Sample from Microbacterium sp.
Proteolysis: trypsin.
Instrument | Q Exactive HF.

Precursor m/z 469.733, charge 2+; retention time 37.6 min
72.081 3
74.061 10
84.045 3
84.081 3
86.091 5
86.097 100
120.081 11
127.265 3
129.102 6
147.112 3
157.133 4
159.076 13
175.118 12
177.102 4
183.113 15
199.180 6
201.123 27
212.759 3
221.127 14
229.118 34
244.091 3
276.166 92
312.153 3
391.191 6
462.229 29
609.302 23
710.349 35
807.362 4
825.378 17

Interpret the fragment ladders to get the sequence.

The precursor at m/z 469.733, charge 2+, has a neutral mass of 937.451 Da.

Series: y; read from: C-terminus; start: water plus a proton (19.018):
y1 175.118: +156.100 = R
y2 276.166: +101.048 = T
y3 391.191: +115.025 = D
y4 462.229: +71.038 = A
y5 609.302: +147.073 = F
y6 710.349: +101.047 = T
y7 825.378: +115.029 = D
Remaining mass between the last y ion and MH+: 113.08 = L/I

We match the spectrum to LDTFADTR, calculated mass 937.451 Da. The ladders do not distinguish L from I.

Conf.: 0.99
Fragment assignments:
immonium T: 74.061
immonium L/I: 86.097
immonium F: 120.081
y1: 175.118
a2: 201.123
b2: 229.118
y2: 276.166
b3-H2O: 312.153
y3: 391.191
y4: 462.229
y5: 609.302
y6: 710.349
y7-H2O: 807.362
y7: 825.378